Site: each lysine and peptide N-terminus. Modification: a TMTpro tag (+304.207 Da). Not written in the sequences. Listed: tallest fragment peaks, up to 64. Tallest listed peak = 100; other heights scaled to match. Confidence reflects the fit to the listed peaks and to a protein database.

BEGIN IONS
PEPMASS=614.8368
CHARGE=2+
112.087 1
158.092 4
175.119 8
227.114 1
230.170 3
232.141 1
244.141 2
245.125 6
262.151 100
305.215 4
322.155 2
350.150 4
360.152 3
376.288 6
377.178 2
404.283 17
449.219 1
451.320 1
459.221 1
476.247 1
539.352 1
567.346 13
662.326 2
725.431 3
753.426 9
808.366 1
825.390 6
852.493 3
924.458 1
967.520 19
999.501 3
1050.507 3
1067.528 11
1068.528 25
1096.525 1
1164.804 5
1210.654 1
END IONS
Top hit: VYWVDSR (near certain)
Modifications: only the fixed ones
Formula: C51[13C]7H86N12[15N]2O15
Precursor error: +1.5 ppm
Backbone bonds with an ion: 6 of 6
Source protein: Low-density lipoprotein receptor-related protein 2 (Lrp2, A2ARV4)
Location: 570-576
Interpreted peaks: 112.087 -> immonium R-NH3 | 158.092 -> y1-NH3 | 175.119 -> y1 | 244.141 -> y2-H2O | 245.125 -> y2-NH3 | 262.151 -> y2 | 305.215 -> whole tag | 322.155 -> YW-CO internal | 350.150 -> YW internal | 360.152 -> y3-NH3 | 376.288 -> a1 | 377.178 -> y3 | 404.283 -> b1 | 449.219 -> YWV internal | 459.221 -> y4-NH3 | 476.247 -> y4 | 539.352 -> a2 | 567.346 -> b2 | 662.326 -> y5 | 725.431 -> a3 | 753.426 -> b3 | 808.366 -> y6-NH3 | 825.390 -> y6 | 852.493 -> b4 | 967.520 -> b5

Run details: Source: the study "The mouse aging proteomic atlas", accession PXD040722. The specimen is from Mus musculus. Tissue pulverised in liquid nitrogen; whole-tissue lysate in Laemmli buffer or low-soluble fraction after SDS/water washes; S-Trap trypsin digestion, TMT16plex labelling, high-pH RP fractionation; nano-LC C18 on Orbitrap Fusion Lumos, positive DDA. Conditions of this sample: strain: C57BL/6J; genotype: wild type; mixed in run: ages 6, 15, 24 and 30 months. The protease here was trypsin. Spectrometer: Orbitrap Fusion Lumos.